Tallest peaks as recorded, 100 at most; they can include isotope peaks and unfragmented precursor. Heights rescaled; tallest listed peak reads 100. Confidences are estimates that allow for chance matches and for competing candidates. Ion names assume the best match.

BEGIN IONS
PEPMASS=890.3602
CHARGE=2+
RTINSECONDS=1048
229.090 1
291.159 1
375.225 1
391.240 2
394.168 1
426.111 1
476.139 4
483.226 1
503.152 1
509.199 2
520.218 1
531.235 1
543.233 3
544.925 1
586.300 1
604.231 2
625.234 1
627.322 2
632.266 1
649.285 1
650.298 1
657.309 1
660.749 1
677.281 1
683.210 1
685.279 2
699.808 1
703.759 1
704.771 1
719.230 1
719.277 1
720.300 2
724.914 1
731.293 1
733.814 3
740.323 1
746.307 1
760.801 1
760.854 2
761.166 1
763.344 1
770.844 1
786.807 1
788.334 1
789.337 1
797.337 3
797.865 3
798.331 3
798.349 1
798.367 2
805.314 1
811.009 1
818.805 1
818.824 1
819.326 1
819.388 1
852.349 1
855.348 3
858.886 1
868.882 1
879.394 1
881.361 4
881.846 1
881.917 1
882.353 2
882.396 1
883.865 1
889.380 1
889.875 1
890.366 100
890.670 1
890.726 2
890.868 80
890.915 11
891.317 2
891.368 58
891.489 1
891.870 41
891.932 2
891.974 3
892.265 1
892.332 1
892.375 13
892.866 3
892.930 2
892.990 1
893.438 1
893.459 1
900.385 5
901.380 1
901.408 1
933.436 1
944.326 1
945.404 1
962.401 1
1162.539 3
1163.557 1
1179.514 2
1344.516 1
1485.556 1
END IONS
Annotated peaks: y3 +LDK at 375.225, y5 +NC[Carbamidomethyl] at 649.285, y6 +N at 763.344, y7 +H at 900.385, y12 2+ at 797.337, b4 at 476.139, b5 +K at 604.231, b8 2+ +FEH at 509.199, y5-NH3 at 632.266, y6-NH3 at 746.307, y7-H2O at 882.396, y12-H2O 2+ at 788.334, prec-H2O 2+ at 881.361, prec-NH3 2+ at 881.846, prec 2+ at 890.366, prec 2+ 13C at 890.868, prec 2+ 13C2 at 891.368, prec 2+ 13C3 at 891.870
Best hit: ADEC[Carbamidomethyl]KFEHNNC[Carbamidomethyl]LDK - probable
Formula: C72H110N22O27S2
Bond coverage: 7 of 13
Neutral mass: 1778.706 Da

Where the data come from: Sample conditions: organism: Macaca fascicularis; material: sperm. Enzyme: trypsin. The instrument in this experiment was timsTOF Pro.